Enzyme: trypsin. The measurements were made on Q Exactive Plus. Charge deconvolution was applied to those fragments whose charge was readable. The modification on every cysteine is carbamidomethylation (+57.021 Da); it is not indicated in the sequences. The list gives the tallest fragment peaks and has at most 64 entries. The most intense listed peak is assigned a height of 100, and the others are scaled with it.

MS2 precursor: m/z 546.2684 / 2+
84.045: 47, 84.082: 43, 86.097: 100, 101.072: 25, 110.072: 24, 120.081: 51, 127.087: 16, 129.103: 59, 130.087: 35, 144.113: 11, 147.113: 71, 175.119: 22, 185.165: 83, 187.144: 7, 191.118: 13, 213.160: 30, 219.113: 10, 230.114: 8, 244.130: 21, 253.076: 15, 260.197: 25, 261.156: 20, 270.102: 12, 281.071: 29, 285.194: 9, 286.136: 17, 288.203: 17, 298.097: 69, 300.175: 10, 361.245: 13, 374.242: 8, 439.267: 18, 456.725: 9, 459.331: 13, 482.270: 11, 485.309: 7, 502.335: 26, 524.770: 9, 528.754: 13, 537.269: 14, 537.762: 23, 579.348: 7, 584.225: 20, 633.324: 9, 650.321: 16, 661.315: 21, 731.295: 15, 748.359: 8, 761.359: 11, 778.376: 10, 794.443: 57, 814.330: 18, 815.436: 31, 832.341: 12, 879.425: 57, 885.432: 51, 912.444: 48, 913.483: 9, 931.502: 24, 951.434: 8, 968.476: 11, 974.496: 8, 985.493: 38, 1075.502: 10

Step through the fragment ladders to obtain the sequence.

Precursor m/z = 546.2684, charge = 2+, neutral mass = 1090.522 Da.

y fragments, read from the C-terminus, starting with one water and one proton (19.018):
y1 147.113: +128.095 = K
y2 260.197: +113.084 = L/I
y3 361.245: +101.048 = T
y5 579.348: +218.103 = a gap, perhaps A + F
y7 794.443: +215.095 = a gap, perhaps N + T, or Q + S
y8 931.502: +137.059 = H
From: last y ion; to: whole peptide (MH+); difference: 160.03 = C(+57.02)

With a proton (1.007) as the starting point, the b ladder from the N-terminus reads:
b2 298.097: +297.090 = a gap, perhaps C(+57.02) + H
b(n) 584.225: +286.128 = a gap (residues unknown)
b(n) 731.295: +147.070 = F
b(n) 832.341: +101.046 = T
From: last b ion; to: whole peptide (MH+ - H2O); difference: 241.18 = a gap, perhaps K + L/I

Across the two ladders, b 584.225 to the complement of y 579.348: 71.04 = A

These steps get as far as CH[gap 215.095]AFTLK, leaving the gaps open. Leu and Ile weigh the same, so both are written L.

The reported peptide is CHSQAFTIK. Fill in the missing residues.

Gap 215.095 -> SQ (215.091)
Calculated mass 1090.523 Da; observed 1090.522 Da.

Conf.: 0.99
Annotation: y1 at 147.113, y2 at 260.197, y3 at 361.245, y5 at 579.348, y7 at 794.443, y8 at 931.502, b2 at 298.097, b5 at 584.225, b6 at 731.295, b7 at 832.341, y1-H2O at 129.103, y1-NH3 at 130.087, y8-H2O at 913.483, b7-H2O at 814.330, a2 at 270.102, precursor-H2O++ at 537.269, precursor-NH3++ at 537.762, imm Q-NH3 at 84.045, imm K-NH3 at 84.082, imm L/I at 86.097, imm Q at 101.072, imm H at 110.072, imm F at 120.081